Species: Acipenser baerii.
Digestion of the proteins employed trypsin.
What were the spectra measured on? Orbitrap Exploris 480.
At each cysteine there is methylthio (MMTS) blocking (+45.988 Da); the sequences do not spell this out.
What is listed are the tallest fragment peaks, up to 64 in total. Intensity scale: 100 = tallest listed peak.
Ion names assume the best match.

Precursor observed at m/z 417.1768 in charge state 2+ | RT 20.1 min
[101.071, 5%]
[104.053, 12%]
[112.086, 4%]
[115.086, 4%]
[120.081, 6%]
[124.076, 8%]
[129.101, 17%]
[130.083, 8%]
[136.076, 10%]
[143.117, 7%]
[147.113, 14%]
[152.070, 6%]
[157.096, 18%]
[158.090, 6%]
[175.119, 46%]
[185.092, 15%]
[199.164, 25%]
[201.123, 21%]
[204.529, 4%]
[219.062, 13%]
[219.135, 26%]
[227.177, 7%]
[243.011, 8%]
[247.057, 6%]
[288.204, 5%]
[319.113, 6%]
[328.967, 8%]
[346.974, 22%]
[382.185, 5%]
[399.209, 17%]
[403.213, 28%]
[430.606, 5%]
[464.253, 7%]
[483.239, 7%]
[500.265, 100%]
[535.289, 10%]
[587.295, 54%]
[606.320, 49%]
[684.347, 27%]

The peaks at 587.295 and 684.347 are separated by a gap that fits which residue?
Taking the difference yields 97.052, in agreement with proline (P), residue mass 97.053.

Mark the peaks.
175.119 = y1 | 403.213 = y3 | 500.265 = y4 | 587.295 = y5 | 684.347 = y6 | 247.057 = b2 | 158.090 = y1-17 | 483.239 = y4-17 | 219.062 = a2 | 157.096 = internal-PS-28 | 185.092 = internal-PS | 104.053 = M immonium | 112.086 = R-17 immonium

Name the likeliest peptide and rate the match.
{"CPSPPMR": "99%"}

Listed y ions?
y1, y3, y4, y5 and y6.

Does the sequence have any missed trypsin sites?
Missed sites: 0.

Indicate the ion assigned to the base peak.
The ion y4 gives the peak at m/z 500.265; it corresponds to the last 4 residues (PPMR), charge 1+.